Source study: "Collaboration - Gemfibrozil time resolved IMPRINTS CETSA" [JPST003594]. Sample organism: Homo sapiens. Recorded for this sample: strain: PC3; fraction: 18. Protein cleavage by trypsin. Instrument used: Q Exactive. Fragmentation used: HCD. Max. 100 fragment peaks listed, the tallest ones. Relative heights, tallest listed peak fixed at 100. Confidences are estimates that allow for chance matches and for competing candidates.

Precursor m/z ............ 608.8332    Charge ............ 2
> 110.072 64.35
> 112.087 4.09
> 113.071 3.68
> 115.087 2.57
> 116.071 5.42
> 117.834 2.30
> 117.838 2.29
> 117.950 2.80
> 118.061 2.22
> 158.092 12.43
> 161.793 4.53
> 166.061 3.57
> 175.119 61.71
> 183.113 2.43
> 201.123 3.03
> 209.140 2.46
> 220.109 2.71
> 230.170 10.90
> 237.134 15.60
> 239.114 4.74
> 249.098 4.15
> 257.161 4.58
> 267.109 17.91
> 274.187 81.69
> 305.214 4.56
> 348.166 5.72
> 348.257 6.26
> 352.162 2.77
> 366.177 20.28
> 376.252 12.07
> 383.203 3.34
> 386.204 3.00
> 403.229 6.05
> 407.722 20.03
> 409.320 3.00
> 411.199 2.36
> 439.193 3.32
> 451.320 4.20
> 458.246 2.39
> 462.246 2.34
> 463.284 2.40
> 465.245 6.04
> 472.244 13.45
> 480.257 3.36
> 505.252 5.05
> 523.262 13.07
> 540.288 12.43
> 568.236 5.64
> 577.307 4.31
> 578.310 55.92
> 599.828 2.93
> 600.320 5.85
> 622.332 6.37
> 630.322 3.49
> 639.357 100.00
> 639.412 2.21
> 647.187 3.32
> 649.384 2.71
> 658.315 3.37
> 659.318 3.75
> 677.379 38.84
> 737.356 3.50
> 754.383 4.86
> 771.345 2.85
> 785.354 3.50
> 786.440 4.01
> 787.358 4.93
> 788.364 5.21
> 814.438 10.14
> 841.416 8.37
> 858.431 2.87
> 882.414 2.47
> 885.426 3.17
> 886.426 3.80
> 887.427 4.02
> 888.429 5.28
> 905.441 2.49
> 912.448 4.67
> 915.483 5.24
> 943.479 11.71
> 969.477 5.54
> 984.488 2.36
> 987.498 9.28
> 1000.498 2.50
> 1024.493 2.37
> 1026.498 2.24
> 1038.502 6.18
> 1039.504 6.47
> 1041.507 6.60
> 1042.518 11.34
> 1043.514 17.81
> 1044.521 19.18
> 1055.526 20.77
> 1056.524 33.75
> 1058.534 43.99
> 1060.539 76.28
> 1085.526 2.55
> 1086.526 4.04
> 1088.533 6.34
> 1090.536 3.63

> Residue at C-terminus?
R, that is, arginine.

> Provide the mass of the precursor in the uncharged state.
The value is 1215.652 Da, the product of (m/z − 1.00728) and 2.

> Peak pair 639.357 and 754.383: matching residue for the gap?
They sit 115.026 apart, and that matches aspartate (D) (residue mass 115.027).

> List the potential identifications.
1. (tmtpro)-ASDVHEVR [0.99]

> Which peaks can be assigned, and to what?
175.119 is y1, 274.187 is y2, 403.229 is y3, 540.288 is y4, 639.357 is y5, 754.383 is y6, 841.416 is y7, 376.252 is b1, 463.284 is b2, 578.310 is b3, 677.379 is b4, 814.438 is b5, 407.722 is b5 2+, 943.479 is b6, 472.244 is b6 2+, 158.092 is y1-NH3, 257.161 is y2-NH3, 386.204 is y3-NH3, 523.262 is y4-NH3, 622.332 is y5-NH3, 737.356 is y6-NH3, 348.257 is a1, 649.384 is a4, 786.440 is a5, 915.483 is a6, 599.828 is precursor-H2O 2+, 600.320 is precursor-NH3 2+, 209.140 is int VH-CO, 237.134 is int VH, 239.114 is int HE-CO, 249.098 is int HE-H2O, 267.109 is int HE, 348.166 is int VHE-H2O, 352.162 is int DVH, 366.177 is int VHE, 439.193 is int SDVH, 465.245 is int VHEV, 110.072 is Imm-H, 112.087 is Imm-R-NH3, 305.214 is intact tag

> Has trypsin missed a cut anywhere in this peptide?
Count: 0.